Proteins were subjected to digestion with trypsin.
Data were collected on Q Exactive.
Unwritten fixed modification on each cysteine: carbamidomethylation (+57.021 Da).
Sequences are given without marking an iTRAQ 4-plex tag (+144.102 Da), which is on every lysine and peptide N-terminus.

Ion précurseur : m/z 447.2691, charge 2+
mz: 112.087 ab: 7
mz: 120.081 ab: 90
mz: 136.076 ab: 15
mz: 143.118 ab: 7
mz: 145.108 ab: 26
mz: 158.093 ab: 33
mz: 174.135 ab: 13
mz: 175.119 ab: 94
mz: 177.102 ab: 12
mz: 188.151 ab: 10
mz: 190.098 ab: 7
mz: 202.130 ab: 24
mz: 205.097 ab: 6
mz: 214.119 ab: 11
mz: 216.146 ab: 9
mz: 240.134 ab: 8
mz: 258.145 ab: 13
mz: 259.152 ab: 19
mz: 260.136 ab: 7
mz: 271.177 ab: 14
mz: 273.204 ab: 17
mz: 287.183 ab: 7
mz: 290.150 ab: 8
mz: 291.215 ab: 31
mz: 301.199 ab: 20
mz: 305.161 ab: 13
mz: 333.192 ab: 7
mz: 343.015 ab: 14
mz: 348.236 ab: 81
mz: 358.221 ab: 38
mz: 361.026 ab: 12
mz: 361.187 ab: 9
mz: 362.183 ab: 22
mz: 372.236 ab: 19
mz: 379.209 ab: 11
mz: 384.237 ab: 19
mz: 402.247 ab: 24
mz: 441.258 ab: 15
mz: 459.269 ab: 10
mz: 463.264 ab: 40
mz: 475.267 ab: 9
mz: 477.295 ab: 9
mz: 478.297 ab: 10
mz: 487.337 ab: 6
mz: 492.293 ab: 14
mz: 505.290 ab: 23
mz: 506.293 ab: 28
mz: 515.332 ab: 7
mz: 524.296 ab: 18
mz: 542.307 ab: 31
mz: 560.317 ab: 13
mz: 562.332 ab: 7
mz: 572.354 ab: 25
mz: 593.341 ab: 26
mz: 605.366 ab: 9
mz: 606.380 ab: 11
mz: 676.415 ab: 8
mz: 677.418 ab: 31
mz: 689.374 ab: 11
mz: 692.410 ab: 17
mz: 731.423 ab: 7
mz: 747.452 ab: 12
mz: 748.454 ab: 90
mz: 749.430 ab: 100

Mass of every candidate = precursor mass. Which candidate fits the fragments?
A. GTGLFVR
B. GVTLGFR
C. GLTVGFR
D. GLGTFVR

Chosen: B (GVTLGFR).

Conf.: very strong, 99%
Assigned peaks:
175.119	y1
120.081	F immonium
158.093	y1-NH3
145.108	whole tag
593.341	y5
572.354	b5
202.130	b1
402.247	b3
362.183	y3-NH3
301.199	b2
384.237	b3-H2O
692.410	y6
273.204	a2
492.293	y4
174.135	a1
305.161	y2-NH3
379.209	y3
475.267	y4-NH3
112.087	R-NH3 immonium
515.332	b4
487.337	a4